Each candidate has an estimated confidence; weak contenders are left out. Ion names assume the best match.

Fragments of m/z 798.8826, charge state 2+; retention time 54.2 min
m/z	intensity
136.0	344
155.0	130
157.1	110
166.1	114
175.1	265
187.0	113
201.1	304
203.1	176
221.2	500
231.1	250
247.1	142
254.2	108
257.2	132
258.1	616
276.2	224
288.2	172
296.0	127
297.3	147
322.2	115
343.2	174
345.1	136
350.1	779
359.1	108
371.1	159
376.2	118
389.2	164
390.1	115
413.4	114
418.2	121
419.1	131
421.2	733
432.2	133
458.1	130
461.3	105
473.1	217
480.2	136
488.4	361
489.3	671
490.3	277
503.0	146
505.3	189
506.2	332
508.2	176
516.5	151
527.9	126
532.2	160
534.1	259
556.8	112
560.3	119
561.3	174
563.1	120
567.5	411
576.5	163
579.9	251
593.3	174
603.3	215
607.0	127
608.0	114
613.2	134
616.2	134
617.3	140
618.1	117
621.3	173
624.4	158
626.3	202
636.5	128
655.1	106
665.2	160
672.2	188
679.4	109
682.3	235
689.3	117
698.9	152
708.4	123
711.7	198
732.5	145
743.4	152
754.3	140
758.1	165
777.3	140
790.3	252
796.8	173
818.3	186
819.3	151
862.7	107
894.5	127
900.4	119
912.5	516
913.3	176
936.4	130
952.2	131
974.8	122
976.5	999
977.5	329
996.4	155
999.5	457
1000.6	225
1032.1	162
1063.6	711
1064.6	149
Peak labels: 175.1 is y1 +R | 276.2 is y2 +T | 389.2 is y3 +L | 488.4 is y4 +V | 617.3 is y5 +E | 732.5 is y6 +D | 976.5 is y8 +PM[+15.9949] | 1063.6 is y9 +S | 221.2 is b2 +YG | 350.1 is b3 +E | 421.2 is b4 +A | 621.3 is b6 +LS | 157.1 is y1-18 | 258.1 is y2-18 | 203.1 is b2-18 | 603.3 is b6-18 | 322.2 is a3 | 506.2 is a5 | 593.3 is a6 | 977.5 is y8 M+1 | 1064.6 is y9 M+1
Likeliest peptide: YGEALSPM[+15.9949]DEVLTR
Conf.: 99%
Modified residues: oxidation on M8
Formula: C68H109N17O25S
Mass error: +0.3 ppm
Share of listed intensity explained: 35%
Cleavages seen: 11 of 13
Order taken from the database: Y1-G2, P7-M8

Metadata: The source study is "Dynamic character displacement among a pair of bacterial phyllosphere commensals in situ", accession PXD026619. Species in the dataset: Rhizobium sp. Leaf68 and Sphingomonas sp. Leaf257. The proteins were cleaved with trypsin. Setup: Orbitrap Fusion, HCD. Fragment m/z values are accurate only to about 0.5.